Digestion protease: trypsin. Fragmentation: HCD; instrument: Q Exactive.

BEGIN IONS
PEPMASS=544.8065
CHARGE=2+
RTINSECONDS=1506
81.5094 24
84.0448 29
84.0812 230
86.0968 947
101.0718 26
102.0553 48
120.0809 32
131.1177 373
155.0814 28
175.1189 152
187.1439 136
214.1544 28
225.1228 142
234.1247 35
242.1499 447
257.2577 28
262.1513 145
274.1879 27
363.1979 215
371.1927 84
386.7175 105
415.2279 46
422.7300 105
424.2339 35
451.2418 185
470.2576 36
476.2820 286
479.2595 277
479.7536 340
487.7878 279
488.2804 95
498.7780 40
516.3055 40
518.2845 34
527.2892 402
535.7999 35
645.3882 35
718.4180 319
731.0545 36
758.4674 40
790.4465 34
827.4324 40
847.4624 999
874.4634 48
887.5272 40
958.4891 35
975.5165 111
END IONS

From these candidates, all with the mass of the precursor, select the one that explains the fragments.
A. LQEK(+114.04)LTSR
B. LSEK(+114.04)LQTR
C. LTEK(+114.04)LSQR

A, i.e. LQEK(+114.04)LTSR.

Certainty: almost certain
Assignments:
y1: 175.1189
y2: 262.1513
y3: 363.1979
y4: 476.2820
y5: 718.4180
y6: 847.4624
y6^2: 424.2339
y7: 975.5165
b2: 242.1499
b3: 371.1927
y6-18^2: 415.2279
y7-17: 958.4891
y7-18^2: 479.2595
y7-17^2: 479.7536
b2-17: 225.1228
a2: 214.1544
p-18^2: 535.7999
imm E-18: 84.0448
imm L/I: 86.0968
imm Q: 101.0718
imm E: 102.0553